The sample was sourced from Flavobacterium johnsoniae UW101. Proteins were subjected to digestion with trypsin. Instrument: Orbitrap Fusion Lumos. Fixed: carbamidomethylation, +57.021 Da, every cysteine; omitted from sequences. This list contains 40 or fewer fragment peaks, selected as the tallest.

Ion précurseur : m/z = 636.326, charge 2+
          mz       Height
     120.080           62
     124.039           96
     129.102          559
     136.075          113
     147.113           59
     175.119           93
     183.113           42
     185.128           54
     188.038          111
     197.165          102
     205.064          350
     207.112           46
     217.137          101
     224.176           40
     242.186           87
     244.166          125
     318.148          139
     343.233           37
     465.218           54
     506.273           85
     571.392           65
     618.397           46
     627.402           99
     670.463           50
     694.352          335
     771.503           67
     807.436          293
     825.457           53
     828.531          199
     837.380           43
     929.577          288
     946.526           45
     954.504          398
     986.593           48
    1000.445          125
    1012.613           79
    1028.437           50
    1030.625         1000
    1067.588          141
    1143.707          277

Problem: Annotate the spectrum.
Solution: 175.119: y(1) +R, 506.273: y(4) +PFS, 694.352: y(6) +ST, 807.436: y(7) +I, 954.504: y(8) +F, 1067.588: y(9) +I, 205.064: b(2) +GM(ox), 318.148: b(3) +I, 465.218: b(4) +F, 120.080: imm F

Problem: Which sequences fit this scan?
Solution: GM(ox)IFISTPFSR (99%)
Probable second peptide in the scan: KITTGTVLGIIR (2+, m/z 636.41): 242.186: b(2), 343.233: b(3), 571.392: y(5), 670.463: y(6), 771.503: y(7), 828.531: y(8), 929.577: y(9), 1030.625: y(10), 1143.707: y(11)